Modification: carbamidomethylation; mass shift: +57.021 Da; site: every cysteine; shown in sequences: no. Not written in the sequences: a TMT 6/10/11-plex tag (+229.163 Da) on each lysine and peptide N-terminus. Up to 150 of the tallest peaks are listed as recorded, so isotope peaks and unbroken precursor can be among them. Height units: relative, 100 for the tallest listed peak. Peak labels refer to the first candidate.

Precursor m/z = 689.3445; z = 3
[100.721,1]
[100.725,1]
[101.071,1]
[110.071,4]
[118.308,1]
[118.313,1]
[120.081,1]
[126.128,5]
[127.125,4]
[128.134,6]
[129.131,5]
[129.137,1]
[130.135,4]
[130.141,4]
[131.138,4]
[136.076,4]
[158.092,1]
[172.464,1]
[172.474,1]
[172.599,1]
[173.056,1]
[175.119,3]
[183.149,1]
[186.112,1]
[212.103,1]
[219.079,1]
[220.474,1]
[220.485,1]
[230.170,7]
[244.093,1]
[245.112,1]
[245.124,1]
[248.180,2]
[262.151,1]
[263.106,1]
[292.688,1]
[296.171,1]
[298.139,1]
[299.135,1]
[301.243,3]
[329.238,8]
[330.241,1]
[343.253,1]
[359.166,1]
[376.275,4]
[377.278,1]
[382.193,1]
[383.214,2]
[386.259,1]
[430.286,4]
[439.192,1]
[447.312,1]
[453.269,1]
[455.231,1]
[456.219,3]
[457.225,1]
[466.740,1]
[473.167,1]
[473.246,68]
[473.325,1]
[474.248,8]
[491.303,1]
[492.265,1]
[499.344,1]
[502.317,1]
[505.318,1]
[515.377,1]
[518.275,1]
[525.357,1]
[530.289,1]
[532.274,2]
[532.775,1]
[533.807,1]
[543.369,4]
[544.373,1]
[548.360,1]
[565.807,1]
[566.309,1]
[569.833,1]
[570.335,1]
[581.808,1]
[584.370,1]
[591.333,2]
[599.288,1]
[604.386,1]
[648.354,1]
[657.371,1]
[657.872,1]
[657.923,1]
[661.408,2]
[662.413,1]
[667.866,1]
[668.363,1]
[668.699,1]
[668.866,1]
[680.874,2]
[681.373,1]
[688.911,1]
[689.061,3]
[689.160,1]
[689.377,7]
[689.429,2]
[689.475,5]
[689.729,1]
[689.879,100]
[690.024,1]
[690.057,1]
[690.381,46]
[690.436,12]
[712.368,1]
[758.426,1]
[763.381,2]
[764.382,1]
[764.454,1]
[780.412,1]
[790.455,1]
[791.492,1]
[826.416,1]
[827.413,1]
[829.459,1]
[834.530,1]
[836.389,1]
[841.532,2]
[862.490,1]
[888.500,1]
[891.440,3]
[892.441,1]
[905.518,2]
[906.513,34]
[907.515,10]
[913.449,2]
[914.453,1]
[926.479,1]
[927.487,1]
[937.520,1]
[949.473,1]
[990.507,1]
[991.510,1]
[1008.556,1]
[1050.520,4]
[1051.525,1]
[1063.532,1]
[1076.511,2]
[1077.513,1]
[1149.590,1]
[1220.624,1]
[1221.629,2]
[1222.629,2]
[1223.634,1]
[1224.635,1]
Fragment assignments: 175.119 = y1 +R | 383.214 = y3 +HA | 599.288 = y5 +TD | 712.368 = y6 +L | 826.416 = y7 +N | 913.449 = y8 +S | 1076.511 = y9 +Y | 492.265 = b2 +DF | 591.333 = b3 +V | 648.354 = b4 +G | 763.381 = b5 +D | 891.440 = b6 +Q | 990.507 = b7 +V | 158.092 = y1-NH3 | 101.071 = Q immonium | 110.071 = H immonium | 120.081 = F immonium | 136.076 = Y immonium | 230.170 = tag ion | 126.128 = tag reporter | 127.125 = tag reporter | 128.134 = tag reporter | 129.131 = tag reporter | 129.137 = tag reporter | 130.135 = tag reporter | 130.141 = tag reporter | 131.138 = tag reporter | 764.382 = b5 13C | 827.413 = y7 13C | 892.441 = b6 13C | 914.453 = y8 13C | 991.510 = b7 13C | 1077.513 = y9 13C
Suggested sequence: DFVGDQVYSNLTDHAR (90%)
PTMs: only the fixed ones
Elemental formula: C87[13C]4H137N24[15N]O30
Precursor error: +2.4 ppm
Bonds covered: 12 of 15
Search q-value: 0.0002
Measured neutral mass: 2065.012 Da
Stretches of unproven order: D1-F2, T12-D13, H14-A15
Apparently also in the isolation window: VTIFTDPNSR/2 at m/z 689.88, with 262.151 = y2 | 430.286 = b2 | 473.246 = y4 | 543.369 = b3 | 690.436 = b4 | 836.389 = y7 | 906.513 = b6 | 949.473 = y8 | 1050.520 = y9

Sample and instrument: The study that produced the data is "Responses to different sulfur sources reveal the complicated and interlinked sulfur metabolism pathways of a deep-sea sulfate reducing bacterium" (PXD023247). The biological material was derived from Oceanidesulfovibrio marinus. Sample details: run type: fraction series; strain: CS1; material: cells. Proteins were proteolysed with trypsin. The peptide ions were fragmented by HCD; the mass spectrometer was Q Exactive Plus.